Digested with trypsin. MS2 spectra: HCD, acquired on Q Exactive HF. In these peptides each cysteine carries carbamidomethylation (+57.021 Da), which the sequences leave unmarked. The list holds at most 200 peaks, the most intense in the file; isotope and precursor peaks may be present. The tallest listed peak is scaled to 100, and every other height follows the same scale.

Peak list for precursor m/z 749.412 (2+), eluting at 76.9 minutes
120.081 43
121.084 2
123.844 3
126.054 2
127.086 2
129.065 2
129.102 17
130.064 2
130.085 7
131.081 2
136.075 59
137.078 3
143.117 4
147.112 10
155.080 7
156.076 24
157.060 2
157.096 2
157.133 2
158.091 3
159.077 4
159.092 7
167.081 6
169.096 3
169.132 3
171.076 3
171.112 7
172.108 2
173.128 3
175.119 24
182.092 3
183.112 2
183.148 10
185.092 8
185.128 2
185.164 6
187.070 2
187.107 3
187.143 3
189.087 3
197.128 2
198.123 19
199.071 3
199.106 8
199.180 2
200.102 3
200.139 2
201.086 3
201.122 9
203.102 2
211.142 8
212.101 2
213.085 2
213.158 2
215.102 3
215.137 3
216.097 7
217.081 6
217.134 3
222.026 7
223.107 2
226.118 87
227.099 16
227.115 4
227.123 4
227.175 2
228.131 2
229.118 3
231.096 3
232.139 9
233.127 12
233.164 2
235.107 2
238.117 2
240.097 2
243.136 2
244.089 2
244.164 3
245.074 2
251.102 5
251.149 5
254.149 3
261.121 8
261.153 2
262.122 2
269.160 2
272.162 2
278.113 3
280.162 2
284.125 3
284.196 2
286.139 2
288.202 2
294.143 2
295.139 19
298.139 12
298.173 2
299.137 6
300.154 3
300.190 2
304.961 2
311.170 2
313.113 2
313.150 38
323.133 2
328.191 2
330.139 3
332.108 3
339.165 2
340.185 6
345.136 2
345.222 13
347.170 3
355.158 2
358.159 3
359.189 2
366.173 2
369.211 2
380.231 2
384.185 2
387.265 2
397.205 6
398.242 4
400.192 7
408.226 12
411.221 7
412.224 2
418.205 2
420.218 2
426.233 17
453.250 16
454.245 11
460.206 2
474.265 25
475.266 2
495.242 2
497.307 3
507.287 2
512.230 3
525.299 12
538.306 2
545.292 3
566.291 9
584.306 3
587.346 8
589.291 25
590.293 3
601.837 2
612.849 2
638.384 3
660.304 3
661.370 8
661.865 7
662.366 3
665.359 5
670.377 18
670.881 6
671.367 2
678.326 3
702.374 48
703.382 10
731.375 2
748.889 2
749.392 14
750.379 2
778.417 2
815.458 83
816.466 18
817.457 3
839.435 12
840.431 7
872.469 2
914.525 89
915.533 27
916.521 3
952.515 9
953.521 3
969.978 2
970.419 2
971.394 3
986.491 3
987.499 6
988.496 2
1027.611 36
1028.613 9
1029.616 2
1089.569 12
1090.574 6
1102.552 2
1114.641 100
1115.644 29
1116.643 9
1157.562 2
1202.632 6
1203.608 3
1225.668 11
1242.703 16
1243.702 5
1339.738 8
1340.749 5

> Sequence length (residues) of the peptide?
Residues: 14.

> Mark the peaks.
175.119 is y1 +R, 232.139 is y2 +G, 345.222 is y3 +L, 474.265 is y4 +E, 589.291 is y5 +D, 702.374 is y6 +L, 815.458 is y7 +I, 914.525 is y8 +V, 1027.611 is y9 +L, 1114.641 is y10 +S, 1242.703 is y11 +Q, 1339.738 is y12 +P, 670.377 is y12^2+, 159.077 is b2 +AS, 384.185 is b4 +PQ, 584.306 is b6 +SL, 158.091 is y1-17, 1225.668 is y11-17, 612.849 is y11-18^2+, 661.370 is y12-18^2+, 238.117 is b3-18, 366.173 is b4-18, 566.291 is b6-18, 665.359 is b7-18, 131.081 is a2, 228.131 is a3, 143.117 is LG-28 internal, 157.096 is SP-28 internal, 167.081 is SP-18 internal, 171.112 is LG internal, 173.128 is SL-28 internal, 183.112 is SL-18 internal, 185.092 is SP internal, 185.164 is LV-28 internal, 198.123 is PQ-28 internal, 199.180 is IL-28 internal, 201.122 is SL internal, 213.158 is LV internal, 216.097 is QS internal, 217.081 is DE-28 internal, 226.118 is PQ internal, 227.175 is IL internal, 229.118 is LD internal, 245.074 is DE internal, 295.139 is SPQ-18 internal, 300.154 is ELG internal, 300.190 is SLV internal, 313.150 is SPQ internal, 358.159 is LDE internal, 426.233 is PQSL internal, 525.299 is PQSLV internal, 638.384 is PQSLVI internal, 227.123 is PQ internal 13C, 475.266 is y4 13C, 590.293 is y5 13C, 661.865 is y12-18^2+ 13C, 662.366 is y12-18^2+ 13C2, 670.881 is y12^2+ 13C, 703.382 is y6 13C, 816.466 is y7 13C, 915.533 is y8 13C, 1028.613 is y9 13C, 1029.616 is y9 13C2, 1115.644 is y10 13C, 1116.643 is y10 13C2, 1243.702 is y11 13C, 1340.749 is y12 13C

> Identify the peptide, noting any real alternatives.
ASPQSLVILDELGR
Assignment confidence: confident